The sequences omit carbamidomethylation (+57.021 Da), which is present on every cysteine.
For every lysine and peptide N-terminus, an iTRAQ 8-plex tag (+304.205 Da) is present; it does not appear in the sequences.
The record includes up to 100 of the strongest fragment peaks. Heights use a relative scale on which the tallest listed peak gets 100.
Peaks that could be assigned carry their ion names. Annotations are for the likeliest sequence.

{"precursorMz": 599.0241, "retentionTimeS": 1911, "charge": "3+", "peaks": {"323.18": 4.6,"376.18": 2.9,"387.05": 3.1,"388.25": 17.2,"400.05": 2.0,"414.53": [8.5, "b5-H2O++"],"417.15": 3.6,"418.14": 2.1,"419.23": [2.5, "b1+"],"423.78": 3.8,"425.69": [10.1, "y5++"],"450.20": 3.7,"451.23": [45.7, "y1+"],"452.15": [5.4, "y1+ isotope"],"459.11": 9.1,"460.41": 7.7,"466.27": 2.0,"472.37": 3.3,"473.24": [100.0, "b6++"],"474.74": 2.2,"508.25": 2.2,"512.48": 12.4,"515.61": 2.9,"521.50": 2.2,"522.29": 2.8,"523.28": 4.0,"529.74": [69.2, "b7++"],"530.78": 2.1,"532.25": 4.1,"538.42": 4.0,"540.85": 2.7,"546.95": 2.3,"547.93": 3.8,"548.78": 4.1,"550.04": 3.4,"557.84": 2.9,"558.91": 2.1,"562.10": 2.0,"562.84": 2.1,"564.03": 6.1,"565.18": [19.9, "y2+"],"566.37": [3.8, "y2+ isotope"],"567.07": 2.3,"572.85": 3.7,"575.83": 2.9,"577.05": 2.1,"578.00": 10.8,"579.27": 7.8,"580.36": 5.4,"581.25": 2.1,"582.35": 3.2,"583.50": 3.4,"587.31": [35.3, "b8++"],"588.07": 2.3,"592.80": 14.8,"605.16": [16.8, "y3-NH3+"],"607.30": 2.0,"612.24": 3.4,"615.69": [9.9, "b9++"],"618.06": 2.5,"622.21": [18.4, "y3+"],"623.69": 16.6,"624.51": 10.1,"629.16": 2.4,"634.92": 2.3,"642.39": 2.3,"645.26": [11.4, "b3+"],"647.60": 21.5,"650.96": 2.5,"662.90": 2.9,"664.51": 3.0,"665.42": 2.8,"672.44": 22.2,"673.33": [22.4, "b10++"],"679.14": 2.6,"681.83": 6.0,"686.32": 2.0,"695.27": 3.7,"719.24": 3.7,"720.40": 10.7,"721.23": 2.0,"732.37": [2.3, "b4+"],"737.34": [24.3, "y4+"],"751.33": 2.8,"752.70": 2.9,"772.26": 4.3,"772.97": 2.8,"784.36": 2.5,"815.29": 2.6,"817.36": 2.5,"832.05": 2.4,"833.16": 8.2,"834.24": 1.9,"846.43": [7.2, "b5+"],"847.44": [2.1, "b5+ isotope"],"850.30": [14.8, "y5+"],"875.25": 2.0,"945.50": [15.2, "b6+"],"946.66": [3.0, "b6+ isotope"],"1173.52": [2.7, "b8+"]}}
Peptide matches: {"NIISNVLDGNK": "99%"}
Mods: only the fixed ones | Chemical formula: C64[13C]14H135N21[15N]2O24 | Mass error: +2.4 ppm | Intensity explained: 56% | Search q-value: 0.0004 | Protein match: Exosome complex protein LRP1 (LRP1, P38801) | Position in protein: 113-123 | Protein's organism: Saccharomyces cerevisiae | Neutral mass: 1794.050 Da | Stretches of unproven order: none

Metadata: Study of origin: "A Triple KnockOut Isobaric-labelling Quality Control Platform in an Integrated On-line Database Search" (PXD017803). Species of origin: Saccharomyces cerevisiae. The digest was prepared with trypsin. Ions fragmented via CID. The fragment scans are low resolution (about ±0.5 m/z).